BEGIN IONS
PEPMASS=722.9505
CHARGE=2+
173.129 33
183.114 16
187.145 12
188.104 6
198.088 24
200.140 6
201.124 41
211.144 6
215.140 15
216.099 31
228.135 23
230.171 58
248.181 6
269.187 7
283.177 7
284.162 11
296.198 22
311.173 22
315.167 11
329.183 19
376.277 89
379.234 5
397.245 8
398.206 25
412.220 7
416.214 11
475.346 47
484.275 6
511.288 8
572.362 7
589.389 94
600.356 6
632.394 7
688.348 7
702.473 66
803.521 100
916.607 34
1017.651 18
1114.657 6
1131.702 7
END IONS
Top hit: ISLNTLTLNVK[+229.1629] (near certain, 99%)
Modifications: a TMT 6/10/11-plex tag on K11
Molecular formula: C62[13C]4H118N15[15N]O19
Monoisotopic mass: 1443.8864 Da
Bond coverage: 9 of 10
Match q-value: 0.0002
Residues whose order the peaks leave open: I1-S2
Explained peaks: 173.13 is a2; 183.11 is b2-H2O; 187.15 is internal TL-CO; 188.10 is internal NT-CO; 198.09 is internal NT-H2O; 200.14 is internal LN-CO; 201.12 is b2; 215.14 is internal TL; 216.10 is internal NT; 228.14 is internal LN; 230.17 is whole tag; 296.20 is b3-H2O; 311.17 is internal LNT-H2O; 315.17 is internal SLN; 329.18 is internal LNT; 376.28 is y1; 416.21 is internal SLNT; 475.35 is y2; 511.29 is b5-H2O; 572.36 is y3-NH3; 589.39 is y3; 702.47 is y4; 803.52 is y5; 916.61 is y6; 1017.65 is y7; 1131.70 is y8

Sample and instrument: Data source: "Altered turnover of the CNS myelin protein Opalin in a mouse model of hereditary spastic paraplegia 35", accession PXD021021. Sample: Mus musculus. Digestion protease: trypsin. These spectra were measured on LTQ Orbitrap Velos. The peak lists were processed by MaxQuant, which moves fragments of known charge to their 1+ m/z.